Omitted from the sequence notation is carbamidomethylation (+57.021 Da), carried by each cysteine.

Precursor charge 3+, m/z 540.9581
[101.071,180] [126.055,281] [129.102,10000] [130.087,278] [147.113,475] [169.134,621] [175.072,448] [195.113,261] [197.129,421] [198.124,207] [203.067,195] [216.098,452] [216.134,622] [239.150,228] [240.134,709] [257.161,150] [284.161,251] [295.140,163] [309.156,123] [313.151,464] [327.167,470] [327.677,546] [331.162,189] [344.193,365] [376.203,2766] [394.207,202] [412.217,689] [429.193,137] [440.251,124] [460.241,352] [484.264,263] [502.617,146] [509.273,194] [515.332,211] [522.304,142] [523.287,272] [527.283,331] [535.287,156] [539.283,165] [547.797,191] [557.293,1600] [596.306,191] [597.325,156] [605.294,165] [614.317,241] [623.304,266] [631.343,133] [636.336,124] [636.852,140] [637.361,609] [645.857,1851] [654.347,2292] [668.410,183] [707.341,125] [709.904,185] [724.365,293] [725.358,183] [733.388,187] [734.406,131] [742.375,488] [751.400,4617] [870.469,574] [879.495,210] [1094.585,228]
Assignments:
* 129.102 = y_1-H2O
* 751.400 = y_7
* 376.203 = y_7++
* 654.347 = y_6
* 645.857 = y_12++
* 557.293 = y_5
* 412.217 = int(PVSQ)
* 216.134 = int(SK)
* 169.134 = int(PV-CO)
* 870.469 = b_8
* 327.677 = y_6++
* 742.375 = b_7
* 147.113 = y_1
* 313.151 = b_3-H2O
* 216.098 = int(SQ)
* 175.072 = a_2
* 197.129 = int(PV)
* 344.193 = int(SQK)
* 460.241 = y_4
* 527.283 = b_5
* 724.365 = b_7-H2O
* 130.087 = y_1-NH3
* 484.264 = b_9++
* 195.113 = int(PP)
* 284.161 = int(PVS)
* 614.317 = b_6
* 1094.585 = y_10
* 879.495 = y_8
* 198.124 = int(SK-H2O)
* 203.067 = b_2
* 509.273 = b_5-H2O
* 596.306 = b_6-H2O
* 547.797 = y_10++
* 331.162 = b_3
* 733.388 = y_7-H2O
* 709.904 = y_13++
* 101.071 = Imm-Q
* 539.283 = y_5-H2O
* 605.294 = int(PPPPSE)
* 535.287 = precursor-NH3+++
* 597.325 = y_11++
* 257.161 = int(QK)
* 502.617 = y_14+++
* 636.852 = y_12-H2O++
* 636.336 = y_6-H2O
* 440.251 = y_8++
Possible identities: {"DSKPVSQKPPPPSEK": "99%"}
Modified residues: none
Mass error: +0.4 ppm
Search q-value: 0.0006
Protein: BAG family molecular chaperone regulator 3 (BAG3, O95817)
Precursor neutral mass: 1619.852 Da
Cleavage: one end was not made by the enzyme
Order taken from the database: P12-E14

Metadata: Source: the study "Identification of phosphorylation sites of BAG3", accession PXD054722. The specimen is from Homo sapiens. Sample conditions: strain: HEK293; material: cells; genotype: BAG3-FLAG + CaMKIIδ(D-S)-Myc overexpression; extract: anti-FLAG immunoprecipitate, BAG3 gel band, trypsin digest. The enzyme used for digestion was trypsin. Acquisition: HCD on Q Exactive.